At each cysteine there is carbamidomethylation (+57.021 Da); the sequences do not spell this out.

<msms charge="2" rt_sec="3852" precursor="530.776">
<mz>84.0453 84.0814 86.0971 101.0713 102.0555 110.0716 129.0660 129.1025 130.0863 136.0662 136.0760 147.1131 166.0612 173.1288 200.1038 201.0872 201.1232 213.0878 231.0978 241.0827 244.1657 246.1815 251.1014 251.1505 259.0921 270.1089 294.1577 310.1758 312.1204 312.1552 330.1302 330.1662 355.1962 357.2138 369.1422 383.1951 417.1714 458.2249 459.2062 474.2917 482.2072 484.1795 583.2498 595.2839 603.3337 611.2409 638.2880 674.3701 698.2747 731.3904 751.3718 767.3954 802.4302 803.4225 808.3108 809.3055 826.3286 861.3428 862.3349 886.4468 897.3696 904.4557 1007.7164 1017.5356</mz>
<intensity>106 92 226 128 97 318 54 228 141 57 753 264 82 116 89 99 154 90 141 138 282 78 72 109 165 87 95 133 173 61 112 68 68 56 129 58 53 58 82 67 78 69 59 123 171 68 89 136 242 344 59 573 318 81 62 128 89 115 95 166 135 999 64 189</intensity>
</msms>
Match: (carb)-IHGTADIYK 85% or something else 15%
PTMs: carbamylation on the N-terminus; Theoretical neutral mass: 1059.5349 Da; Intensity explained: 42%; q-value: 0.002; Residues whose order the peaks leave open: G3-D6
Fragment annotation:
  147.1131 y1 +K
  310.1758 y2 +Y
  767.3954 y7
  904.4557 y8 +H
  294.1577 b2 +(carb)-IH
  638.2880 b6
  751.3718 b7 +I
  130.0863 y1-NH3
  886.4468 y8-H2O
  129.1025 a1
  84.0814 immonium K-NH3
  86.0971 immonium L/I
  110.0716 immonium H
  136.0760 immonium Y

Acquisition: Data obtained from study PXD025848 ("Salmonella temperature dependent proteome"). The sample derives from Salmonella enterica subsp. enterica serovar Typhimurium str. 14028S. The sample: strain: 14028s (NCTC 12023); genotype: wild type; material: whole cell lysate; treatment: growth temperature 20 °C; medium: LB medium. Enzyme used for proteolysis: trypsin. Tandem mass spectra were obtained on Q Exactive.